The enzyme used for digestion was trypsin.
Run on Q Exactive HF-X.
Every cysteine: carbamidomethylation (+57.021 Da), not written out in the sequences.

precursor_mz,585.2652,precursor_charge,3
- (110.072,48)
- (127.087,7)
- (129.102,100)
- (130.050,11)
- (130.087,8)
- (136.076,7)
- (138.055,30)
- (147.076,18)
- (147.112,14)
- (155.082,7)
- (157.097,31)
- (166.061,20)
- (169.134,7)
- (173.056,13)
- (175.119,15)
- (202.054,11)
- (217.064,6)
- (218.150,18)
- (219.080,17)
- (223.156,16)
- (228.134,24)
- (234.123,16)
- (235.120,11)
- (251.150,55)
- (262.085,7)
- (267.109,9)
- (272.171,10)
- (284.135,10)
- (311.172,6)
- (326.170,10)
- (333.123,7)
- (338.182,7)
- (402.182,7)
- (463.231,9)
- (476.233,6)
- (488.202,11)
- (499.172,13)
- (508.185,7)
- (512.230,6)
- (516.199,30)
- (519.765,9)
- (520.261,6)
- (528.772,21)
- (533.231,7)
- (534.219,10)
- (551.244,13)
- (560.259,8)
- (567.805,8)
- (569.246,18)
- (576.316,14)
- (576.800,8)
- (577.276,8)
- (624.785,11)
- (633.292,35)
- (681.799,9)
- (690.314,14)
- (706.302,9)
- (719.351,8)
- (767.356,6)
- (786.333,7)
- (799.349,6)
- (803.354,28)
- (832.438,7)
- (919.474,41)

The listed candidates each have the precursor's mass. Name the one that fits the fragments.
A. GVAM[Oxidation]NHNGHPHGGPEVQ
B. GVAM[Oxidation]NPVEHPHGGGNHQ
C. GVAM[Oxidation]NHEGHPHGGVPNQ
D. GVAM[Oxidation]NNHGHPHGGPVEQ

Answer B: GVAM[Oxidation]NPVEHPHGGGNHQ.

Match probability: 0.99
Labelled peaks: 110.072 [immonium H], 129.102 [a2], 130.050 [y1-NH3], 147.076 [y1], 157.097 [b2], 219.080 [AM[Oxidation] internal], 228.134 [b3], 235.120 [HP internal], 262.085 [M[Oxidation]N internal], 267.109 [y2-NH3], 284.135 [y2], 311.172 [b4-CH4SO], 326.170 [PVE internal], 333.123 [AM[Oxidation]N internal], 402.182 [y8 2+], 463.231 [PVEH internal], 569.246 [y6], 624.785 [y12-NH3 2+], 633.292 [y12 2+], 681.799 [y13-NH3 2+], 690.314 [y13 2+], 706.302 [y7], 786.333 [y8-NH3], 799.349 [y15 2+], 803.354 [y8]